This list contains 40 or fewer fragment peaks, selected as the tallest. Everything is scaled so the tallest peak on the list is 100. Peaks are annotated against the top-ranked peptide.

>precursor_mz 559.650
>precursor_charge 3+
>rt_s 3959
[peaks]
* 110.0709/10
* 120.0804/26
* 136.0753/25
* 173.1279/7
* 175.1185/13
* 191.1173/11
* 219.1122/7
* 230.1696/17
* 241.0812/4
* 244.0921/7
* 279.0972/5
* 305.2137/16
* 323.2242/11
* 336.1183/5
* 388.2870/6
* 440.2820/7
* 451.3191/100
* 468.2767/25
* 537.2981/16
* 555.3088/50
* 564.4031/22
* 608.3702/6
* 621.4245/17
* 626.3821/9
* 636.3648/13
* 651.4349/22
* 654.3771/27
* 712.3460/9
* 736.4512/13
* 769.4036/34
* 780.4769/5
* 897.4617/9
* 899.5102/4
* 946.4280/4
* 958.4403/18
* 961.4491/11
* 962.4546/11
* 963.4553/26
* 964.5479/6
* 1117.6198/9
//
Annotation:
451.3191,y1
564.4031,y2
651.4349,y3
780.4769,y4
468.2767,b1
555.3088,b2
654.3771,b3
769.4036,b4
897.4617,b5
537.2981,b2-H2O
636.3648,b3-H2O
440.2820,a1
626.3821,a3
244.0921,internal DQ
136.0753,imm. Y
305.2137,cleaved tag
What it could be:
#1 (+304.21)-YSVDQESLK(+304.21) | secure
PTMs: a TMTpro tag on the N-terminus and a TMTpro tag on K9; Molecular formula: C62[13C]14H123N13[15N]4O24; Calculated monoisotopic mass: 1675.9278 Da; Matched intensity: 60%; Bonds covered: 8 of 8; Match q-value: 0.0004; Measured neutral mass: 1675.928 Da

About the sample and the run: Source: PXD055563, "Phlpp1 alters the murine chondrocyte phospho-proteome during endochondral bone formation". Sample species: Mus musculus. Sample details: material: chondrocytes; extract: total protein (unenriched); fraction: 01. The protease used was trypsin. Instrument used: Orbitrap Fusion Lumos.